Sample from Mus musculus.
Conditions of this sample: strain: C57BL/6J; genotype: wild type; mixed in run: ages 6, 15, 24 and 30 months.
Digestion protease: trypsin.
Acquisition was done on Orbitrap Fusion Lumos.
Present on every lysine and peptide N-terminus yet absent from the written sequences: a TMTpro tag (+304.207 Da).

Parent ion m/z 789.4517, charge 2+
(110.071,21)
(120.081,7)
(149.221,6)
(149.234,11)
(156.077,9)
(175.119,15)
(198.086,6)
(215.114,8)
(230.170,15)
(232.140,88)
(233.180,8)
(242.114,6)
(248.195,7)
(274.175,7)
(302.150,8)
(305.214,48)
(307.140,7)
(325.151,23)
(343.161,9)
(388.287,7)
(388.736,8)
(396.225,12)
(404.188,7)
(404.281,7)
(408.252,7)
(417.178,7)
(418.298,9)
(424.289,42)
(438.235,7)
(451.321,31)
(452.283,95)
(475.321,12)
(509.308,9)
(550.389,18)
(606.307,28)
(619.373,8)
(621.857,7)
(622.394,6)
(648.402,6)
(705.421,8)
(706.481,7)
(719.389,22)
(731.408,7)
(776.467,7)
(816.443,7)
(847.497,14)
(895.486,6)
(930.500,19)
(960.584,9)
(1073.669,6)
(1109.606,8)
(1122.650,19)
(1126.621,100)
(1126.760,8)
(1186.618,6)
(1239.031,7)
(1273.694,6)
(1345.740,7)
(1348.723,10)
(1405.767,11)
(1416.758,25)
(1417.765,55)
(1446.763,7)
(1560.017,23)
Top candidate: FPVGAALLTGDGR (high, 99%)
PTMs: only the fixed ones; Matched intensity: 49%; Measured neutral mass: 1576.889 Da; Order not fixed by the main ion series: P2-V3, G10-D11
Peak assignments:
  1126.621 y(12)
  452.283 b(1)
  232.140 y(2)
  305.214 tag ion
  424.289 a(1)
  930.500 y(10)
  175.119 y(1)
  847.497 b(6)
  396.225 int PVGAA
  960.584 b(7)
  509.308 int PVGAAL
  1109.606 y(12)-17
  705.421 b(4)
  215.114 y(2)-17
  776.467 b(5)
  120.081 F immonium
  404.188 y(4)
  731.408 y(7)
  1073.669 b(8)
  648.402 b(3)